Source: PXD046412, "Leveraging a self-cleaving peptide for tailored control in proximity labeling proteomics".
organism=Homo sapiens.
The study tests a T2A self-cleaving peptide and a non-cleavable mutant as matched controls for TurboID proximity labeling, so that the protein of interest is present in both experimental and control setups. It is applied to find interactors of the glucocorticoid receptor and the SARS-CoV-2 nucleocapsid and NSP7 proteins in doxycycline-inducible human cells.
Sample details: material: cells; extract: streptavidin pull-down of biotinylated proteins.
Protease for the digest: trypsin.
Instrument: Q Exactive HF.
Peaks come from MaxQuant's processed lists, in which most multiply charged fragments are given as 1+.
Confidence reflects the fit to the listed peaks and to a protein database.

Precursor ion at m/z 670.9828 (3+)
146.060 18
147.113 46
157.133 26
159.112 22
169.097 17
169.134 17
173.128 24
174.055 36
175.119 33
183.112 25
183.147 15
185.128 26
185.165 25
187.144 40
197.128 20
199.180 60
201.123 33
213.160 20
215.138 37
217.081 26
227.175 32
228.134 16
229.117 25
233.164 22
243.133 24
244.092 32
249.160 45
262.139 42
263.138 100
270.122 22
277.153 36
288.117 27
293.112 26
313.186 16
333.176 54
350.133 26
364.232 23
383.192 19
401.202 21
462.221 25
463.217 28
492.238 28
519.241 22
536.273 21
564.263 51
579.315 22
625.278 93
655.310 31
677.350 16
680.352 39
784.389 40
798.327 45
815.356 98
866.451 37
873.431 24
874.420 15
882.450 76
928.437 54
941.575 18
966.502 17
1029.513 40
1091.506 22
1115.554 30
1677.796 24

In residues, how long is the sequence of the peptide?
16 residues long.

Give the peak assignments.
815.356	y_6
625.278	y_5
333.176	y_3
928.437	y_7
564.263	b_5
147.113	y_1
798.327	y_6-NH3
262.139	y_2
187.144	a_2
215.138	b_2
463.217	internal DAYL
288.117	internal TDA
350.133	internal DAY
462.221	y_4
1091.506	y_8
401.202	b_4
536.273	a_5
197.128	b_2-H2O
383.192	b_4-H2O
677.350	b_6

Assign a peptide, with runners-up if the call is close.
ITDAYLDQYLW[+3.9949]YEADK
Reliability: good, 90%

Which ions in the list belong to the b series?
b2, b4, b5 and b6.

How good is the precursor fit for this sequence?
By calculation the m/z is 670.9826, which means an error of +0.4 ppm.

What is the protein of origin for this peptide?
Pre-mRNA-processing-splicing factor 8 (PRPF8, Q6P2Q9), residues 917 to 932.

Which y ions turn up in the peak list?
y1, y2, y3, y4, y5, y6, y7 and y8.